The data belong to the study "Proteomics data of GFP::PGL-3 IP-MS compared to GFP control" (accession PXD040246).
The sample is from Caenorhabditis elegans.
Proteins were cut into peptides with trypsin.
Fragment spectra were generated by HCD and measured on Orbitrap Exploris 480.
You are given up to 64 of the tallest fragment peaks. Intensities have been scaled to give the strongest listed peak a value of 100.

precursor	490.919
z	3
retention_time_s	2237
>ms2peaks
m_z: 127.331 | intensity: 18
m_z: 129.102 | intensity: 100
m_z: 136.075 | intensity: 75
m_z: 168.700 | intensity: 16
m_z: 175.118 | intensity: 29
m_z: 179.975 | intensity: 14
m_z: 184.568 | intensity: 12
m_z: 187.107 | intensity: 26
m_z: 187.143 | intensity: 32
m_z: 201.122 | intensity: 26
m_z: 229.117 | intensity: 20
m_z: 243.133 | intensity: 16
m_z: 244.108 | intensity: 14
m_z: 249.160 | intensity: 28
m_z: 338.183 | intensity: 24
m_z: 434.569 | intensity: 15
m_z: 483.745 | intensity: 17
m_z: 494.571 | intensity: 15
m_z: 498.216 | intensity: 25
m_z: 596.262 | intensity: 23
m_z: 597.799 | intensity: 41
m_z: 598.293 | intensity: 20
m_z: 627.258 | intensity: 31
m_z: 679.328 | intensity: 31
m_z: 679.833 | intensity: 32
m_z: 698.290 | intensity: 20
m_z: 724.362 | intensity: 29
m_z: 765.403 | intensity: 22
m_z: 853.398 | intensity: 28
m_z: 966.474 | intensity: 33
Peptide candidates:
* LYDILEKEEYR: high
Chemical formula: C67H103N15O22 | Monoisotopic mass: 1469.7402 Da | Bonds covered: 8 of 10 | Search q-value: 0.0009 | Protein's organism: Caenorhabditis elegans | Observed mass: 1469.735 Da | Order taken from the database: D3-I4
Matched peaks: Y immonium (136.075), y9++ (597.799), y7 (966.474), y10++ 13C (679.833), y10++ (679.328), y5 (724.362), y1 (175.118), y6 (853.398), a2 (249.160), DI-CO internal (201.122), y2 (338.183), y4 (596.262), DI internal (229.117), y7++ (483.745), LE internal (243.133)